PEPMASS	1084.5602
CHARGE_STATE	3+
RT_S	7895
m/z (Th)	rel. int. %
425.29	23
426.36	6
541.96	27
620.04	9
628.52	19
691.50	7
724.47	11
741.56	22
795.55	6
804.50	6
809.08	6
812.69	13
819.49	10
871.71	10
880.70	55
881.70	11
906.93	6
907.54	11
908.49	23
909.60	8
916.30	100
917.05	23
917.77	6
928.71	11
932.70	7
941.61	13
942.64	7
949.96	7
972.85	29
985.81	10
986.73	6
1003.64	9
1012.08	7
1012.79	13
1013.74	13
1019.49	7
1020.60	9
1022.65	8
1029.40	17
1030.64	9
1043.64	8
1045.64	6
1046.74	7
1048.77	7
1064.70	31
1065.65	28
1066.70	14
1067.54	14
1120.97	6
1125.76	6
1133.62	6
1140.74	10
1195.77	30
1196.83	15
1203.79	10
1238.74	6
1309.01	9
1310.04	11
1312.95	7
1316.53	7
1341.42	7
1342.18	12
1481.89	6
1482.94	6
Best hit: [Carbamidomethyl]-VTVDVGIAEAKPEDYDALLIPGGFSPDHLR
Confidence: more likely than not, 75%
Other contenders: none close
Precursor neutral mass: 3250.659 Da
Fragment annotation: 425.29 (y3), 426.36 (y3 iso1), 541.96 (y10++), 628.52 (b6), 724.47 (y6), 741.56 (b7), 804.50 (y15++), 812.69 (b8), 871.71 (y7 or b16-H2O++), 880.70 (b16++), 916.30 (b17++), 928.71 (y8), 941.61 (b9), 942.64 (b9 iso1), 972.85 (b18++), 1012.79 (b10), 1029.40 (b19++), 1064.70 (y10-H2O), 1120.97 (y20++), 1140.74 (b11), 1195.77 (y11), 1196.83 (y11 iso1), 1312.95 (y24++), 1341.42 (y25++), 1481.89 (b14), 1482.94 (b28++)

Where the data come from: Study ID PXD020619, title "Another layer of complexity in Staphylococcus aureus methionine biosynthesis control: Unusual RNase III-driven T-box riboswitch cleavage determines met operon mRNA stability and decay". Sample species: Staphylococcus aureus subsp. aureus str. Newman. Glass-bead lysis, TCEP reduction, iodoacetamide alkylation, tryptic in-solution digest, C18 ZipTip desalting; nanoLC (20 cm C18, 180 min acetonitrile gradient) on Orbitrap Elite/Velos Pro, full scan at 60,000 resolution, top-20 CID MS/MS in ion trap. The sample: strain: Newman; material: cells; medium: chemically defined medium without methionine; treatment: methionine addition after methionine deprivation; dose: 10 mM methionine; time: 60 min after methionine addition; method: Orbitrap Elite, label-free. The proteins had been digested by trypsin. Tandem mass spectra were obtained by CID. Expect fragment mass errors of up to 0.5 m/z.